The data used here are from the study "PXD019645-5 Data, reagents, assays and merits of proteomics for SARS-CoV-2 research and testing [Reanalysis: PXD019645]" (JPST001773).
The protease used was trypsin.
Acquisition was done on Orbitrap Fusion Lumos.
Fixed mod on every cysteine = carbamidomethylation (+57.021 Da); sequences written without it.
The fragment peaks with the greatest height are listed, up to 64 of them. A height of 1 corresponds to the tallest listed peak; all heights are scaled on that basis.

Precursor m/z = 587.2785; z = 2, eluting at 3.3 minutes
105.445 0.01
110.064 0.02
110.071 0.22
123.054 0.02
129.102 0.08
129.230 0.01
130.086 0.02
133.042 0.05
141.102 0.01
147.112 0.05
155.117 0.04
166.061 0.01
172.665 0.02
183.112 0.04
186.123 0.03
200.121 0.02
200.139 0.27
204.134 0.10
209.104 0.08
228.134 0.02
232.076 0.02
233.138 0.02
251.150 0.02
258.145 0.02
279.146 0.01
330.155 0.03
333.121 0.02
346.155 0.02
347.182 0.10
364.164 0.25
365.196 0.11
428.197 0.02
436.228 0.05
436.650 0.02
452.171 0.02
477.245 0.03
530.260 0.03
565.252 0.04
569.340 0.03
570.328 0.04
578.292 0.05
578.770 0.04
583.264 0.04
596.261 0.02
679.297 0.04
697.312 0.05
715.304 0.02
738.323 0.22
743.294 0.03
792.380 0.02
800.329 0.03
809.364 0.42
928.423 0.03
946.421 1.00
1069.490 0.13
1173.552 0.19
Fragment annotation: {"147.112": "y1", "204.134": "y2", "364.164": "y3", "477.245": "y4", "578.292": "y5", "738.323": "y6", "809.364": "y7", "946.421": "y8", "530.260": "y9^2+", "228.134": "b2", "365.196": "b3", "436.228": "b4", "596.261": "b5", "697.312": "b6", "129.102": "y1-18", "130.086": "y1-17", "186.123": "y2-18", "346.155": "y3-18", "928.423": "y8-18", "347.182": "b3-18", "679.297": "b6-18", "792.380": "b7-18", "200.139": "a2", "578.770": "prec-17^2+", "1173.552": "prec", "209.104": "internal HA", "232.076": "internal AC", "251.150": "internal IH", "333.121": "internal ACT", "110.071": "H immonium", "133.042": "C(cam) immonium"}
Interpretation: NIHACTICGK
Confidence: 99%
Monoisotopic mass: 1172.5430 Da
Backbone bonds with an ion: 9 of 9
Order not shown by the fragments: none